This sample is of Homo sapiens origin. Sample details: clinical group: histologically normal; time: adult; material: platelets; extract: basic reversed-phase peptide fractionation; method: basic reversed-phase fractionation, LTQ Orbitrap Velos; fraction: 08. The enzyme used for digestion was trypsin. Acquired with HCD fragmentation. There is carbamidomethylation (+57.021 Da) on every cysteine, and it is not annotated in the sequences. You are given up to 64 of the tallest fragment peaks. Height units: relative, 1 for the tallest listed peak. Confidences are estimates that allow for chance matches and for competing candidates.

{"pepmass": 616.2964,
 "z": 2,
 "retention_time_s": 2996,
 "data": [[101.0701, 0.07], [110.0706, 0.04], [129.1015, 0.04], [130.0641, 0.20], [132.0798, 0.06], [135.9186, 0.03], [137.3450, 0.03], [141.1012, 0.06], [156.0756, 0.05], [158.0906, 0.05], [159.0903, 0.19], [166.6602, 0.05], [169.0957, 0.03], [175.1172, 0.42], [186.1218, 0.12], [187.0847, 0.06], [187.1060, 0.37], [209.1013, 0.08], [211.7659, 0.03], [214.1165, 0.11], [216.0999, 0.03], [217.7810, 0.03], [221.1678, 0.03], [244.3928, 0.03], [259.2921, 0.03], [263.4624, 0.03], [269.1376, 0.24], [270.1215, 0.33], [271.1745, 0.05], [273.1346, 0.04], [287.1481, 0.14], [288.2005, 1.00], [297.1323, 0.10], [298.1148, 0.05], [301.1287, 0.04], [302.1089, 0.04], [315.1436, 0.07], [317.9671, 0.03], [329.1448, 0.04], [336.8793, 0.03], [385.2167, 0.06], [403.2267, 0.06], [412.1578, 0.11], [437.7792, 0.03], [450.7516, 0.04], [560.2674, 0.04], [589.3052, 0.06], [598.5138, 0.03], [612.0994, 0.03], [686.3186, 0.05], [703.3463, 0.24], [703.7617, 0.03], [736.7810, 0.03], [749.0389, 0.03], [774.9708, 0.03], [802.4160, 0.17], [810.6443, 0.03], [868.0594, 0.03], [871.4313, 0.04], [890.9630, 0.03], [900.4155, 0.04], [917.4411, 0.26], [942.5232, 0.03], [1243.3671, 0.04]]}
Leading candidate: QWN[Deamidated]VNWDIR
Est. probability: 99%
Other possibilities: n/a
Modified residues: deamidation on N3 | Calculated monoisotopic mass: 1230.5782 Da | Precursor mass error: +0.1 ppm | Explained intensity: 60% | Observed mass: 1230.578 Da | Residues whose order the peaks leave open: Q1-W2
Peak annotations:
- y1 +R, 175.1172
- y2 +I, 288.2005
- y3 +D, 403.2267
- y4 +W, 589.3052
- y5 +N, 703.3463
- y6 +V, 802.4160
- y7 +N[Deamidated], 917.4411
- b2 +QW, 315.1436
- y1-NH3, 158.0906
- y2-NH3, 271.1745
- y3-H2O, 385.2167
- y5-NH3, 686.3186
- y7-NH3, 900.4155
- b2-H2O, 297.1323
- b2-NH3, 298.1148
- b3-H2O, 412.1578
- a1, 101.0701
- a2, 287.1481
- int VN-CO, 186.1218
- int VN, 214.1165
- int NW-CO, 273.1346
- int NW, 301.1287
- int WN[Deamidated], 302.1089
- int N[Deamidated]VN, 329.1448
- immonium W, 159.0903